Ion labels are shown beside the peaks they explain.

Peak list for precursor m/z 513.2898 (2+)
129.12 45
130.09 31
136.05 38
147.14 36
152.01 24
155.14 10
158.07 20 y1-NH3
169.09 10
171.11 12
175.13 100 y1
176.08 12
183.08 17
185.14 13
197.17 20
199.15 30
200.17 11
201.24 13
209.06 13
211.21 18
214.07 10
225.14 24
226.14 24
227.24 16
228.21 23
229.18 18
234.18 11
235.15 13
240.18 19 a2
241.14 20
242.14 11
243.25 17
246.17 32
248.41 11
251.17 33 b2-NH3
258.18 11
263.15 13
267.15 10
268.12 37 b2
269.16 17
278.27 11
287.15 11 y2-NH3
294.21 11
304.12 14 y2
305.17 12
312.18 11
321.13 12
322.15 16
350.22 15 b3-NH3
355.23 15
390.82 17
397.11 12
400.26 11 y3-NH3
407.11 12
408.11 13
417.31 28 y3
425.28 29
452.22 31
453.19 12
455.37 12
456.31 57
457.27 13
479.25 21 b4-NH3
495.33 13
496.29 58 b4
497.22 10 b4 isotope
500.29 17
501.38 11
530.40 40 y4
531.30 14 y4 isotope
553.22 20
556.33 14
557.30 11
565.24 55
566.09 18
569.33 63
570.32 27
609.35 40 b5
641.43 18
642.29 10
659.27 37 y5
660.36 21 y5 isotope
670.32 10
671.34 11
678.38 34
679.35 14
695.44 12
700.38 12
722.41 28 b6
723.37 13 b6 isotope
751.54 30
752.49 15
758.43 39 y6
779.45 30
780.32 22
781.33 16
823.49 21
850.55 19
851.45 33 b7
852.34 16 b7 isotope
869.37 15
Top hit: [-17.0265]-QRVELLER (almost certain, 99%)
Elemental formula: C44H76N14O14; Calculated monoisotopic mass: 1024.5665 Da; Matched intensity: 31%; Bond coverage: 6 of 7; Source protein: Nucleoprotein TPR (Tpr, F6ZDS4); Precursor neutral mass: 1024.565 Da

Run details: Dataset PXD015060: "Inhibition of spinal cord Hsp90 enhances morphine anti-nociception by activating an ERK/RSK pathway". The sample comes from Mus musculus. MS used: Orbitrap Fusion Lumos. Fragment masses are of low resolution, good to about 0.5 m/z.